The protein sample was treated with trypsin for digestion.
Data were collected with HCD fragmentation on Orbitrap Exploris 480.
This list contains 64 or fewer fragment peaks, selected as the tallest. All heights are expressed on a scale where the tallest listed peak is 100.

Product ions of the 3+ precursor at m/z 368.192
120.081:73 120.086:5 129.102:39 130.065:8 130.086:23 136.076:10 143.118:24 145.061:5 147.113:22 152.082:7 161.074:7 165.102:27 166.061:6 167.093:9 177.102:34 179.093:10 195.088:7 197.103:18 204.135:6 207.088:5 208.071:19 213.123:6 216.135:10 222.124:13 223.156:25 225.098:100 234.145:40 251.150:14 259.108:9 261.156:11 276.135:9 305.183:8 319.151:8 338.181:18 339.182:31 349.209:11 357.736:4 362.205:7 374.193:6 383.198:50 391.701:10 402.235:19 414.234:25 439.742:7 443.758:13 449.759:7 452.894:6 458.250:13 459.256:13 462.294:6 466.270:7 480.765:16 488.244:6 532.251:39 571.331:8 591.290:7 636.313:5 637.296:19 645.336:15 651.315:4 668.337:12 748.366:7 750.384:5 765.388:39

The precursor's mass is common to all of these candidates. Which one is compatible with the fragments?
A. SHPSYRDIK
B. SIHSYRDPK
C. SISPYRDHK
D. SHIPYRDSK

Answer D: SHIPYRDSK. b and y ions that find a matching peak: 3 for A, 4 for B, 1 for C and 8 for D.

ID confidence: 99%
Fragment ions:
y1+	147.113
y2+	234.145
y5+	668.337
y6+	765.388
y6++	383.198
y7++	439.742
y8+++	339.182
b2+	225.098
b3+	338.181
y1-H2O+	129.102
y1-NH3+	130.086
y2-H2O+	216.135
y4-NH3+	488.244
y5-NH3+	651.315
y6-NH3+	748.366
y6-H2O++	374.193
b2-H2O+	207.088
a2+	197.103
int(PYRD)	532.251
Imm-Y	136.076